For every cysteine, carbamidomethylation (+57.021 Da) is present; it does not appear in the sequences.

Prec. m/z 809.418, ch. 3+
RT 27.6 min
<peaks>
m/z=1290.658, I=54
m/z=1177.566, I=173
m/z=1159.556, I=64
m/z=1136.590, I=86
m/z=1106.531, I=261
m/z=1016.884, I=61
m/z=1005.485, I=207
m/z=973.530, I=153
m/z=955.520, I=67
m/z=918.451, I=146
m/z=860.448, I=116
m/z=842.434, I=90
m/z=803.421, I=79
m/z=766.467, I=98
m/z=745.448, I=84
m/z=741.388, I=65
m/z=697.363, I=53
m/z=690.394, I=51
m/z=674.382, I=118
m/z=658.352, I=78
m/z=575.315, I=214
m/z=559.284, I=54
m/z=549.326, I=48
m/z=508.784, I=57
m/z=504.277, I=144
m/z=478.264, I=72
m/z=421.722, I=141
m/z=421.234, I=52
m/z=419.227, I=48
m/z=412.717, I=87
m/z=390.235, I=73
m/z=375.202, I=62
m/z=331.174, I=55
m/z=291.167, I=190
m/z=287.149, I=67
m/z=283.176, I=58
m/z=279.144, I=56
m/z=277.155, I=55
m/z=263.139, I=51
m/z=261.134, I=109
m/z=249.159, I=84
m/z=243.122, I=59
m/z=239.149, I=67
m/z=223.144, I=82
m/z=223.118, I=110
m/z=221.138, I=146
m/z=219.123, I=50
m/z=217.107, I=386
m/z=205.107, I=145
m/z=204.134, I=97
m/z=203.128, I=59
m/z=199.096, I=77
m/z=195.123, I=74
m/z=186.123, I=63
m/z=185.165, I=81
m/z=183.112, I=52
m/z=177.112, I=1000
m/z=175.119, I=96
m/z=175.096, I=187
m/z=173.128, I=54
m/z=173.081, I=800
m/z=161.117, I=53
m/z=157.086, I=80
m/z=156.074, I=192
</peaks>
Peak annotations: {"y2": 204.13, "y3": 291.17, "y4": 390.24, "y5": 504.28, "y6": 575.32, "y7": 674.38, "y8": 803.42, "y9": 918.45, "y10": 1005.49, "y11": 1106.53, "y12": 1177.57, "y13": 1290.66, "b7": 658.35, "b9": 860.45, "b10": 973.53, "b11": 1136.59, "y2-H2O": 186.12, "y12-H2O": 1159.56, "b8-H2O": 741.39, "b9-H2O": 842.43, "b9-H2O++": 421.72, "b10-H2O": 955.52, "b10-H2O++": 478.26}
Sequence: TTKAGAQTTIYLATSN(deam)EVANVSGK
Confidence: near certain
Backbone bonds with an ion: 15 of 23
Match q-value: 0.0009
Stretches of unproven order: T1-Q7, G23-K24

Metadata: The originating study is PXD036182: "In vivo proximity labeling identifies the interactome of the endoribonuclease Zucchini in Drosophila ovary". Organism of origin: Drosophila melanogaster. Experimental condition: material: ovary; genotype: transgenic Zucchini-TurboID; treatment: bait: Zucchini-TurboID; extract: streptavidin-enriched biotinylated peptides. Enzymatic digestion was performed using trypsin. Run on Orbitrap Eclipse, fragmented with HCD.